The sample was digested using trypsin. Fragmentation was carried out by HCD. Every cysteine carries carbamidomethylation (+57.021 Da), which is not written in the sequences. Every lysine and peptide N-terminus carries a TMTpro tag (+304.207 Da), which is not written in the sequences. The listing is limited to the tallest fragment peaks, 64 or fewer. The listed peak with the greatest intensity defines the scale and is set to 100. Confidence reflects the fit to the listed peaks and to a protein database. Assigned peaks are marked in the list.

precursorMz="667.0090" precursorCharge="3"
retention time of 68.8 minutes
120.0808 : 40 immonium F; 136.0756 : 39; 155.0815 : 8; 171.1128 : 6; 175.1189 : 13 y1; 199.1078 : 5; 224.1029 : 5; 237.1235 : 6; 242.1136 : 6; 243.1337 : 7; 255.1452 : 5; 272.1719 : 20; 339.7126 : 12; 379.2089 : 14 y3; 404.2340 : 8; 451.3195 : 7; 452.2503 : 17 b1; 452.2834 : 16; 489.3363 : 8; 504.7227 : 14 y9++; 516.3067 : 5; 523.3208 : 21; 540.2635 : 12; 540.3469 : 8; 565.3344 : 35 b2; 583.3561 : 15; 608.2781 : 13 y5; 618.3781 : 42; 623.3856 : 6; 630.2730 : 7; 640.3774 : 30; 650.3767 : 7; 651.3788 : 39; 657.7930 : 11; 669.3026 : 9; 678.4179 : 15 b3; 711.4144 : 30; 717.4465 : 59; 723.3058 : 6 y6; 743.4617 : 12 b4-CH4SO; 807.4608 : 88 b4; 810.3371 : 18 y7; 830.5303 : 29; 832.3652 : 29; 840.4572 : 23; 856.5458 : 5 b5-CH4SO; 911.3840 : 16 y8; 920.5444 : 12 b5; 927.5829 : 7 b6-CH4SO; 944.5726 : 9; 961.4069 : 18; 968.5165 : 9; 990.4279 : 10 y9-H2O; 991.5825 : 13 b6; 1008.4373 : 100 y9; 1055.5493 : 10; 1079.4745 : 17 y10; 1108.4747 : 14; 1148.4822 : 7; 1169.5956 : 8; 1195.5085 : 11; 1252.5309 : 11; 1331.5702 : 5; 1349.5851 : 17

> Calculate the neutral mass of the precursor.
1998.005 Da, from (m/z − 1.00728) × 3.

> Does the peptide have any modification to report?
Yes. Reportable: oxidation on M1.

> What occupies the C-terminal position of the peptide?
Arginine, written R.

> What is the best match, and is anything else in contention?
M(ox)ILEIAPTSDNDFGR
Confidence in the match: 0.99
Also possible: -

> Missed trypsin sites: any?
It has none.

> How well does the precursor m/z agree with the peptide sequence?
Using the theoretical m/z of 667.0090, one obtains an error of -0.1 ppm.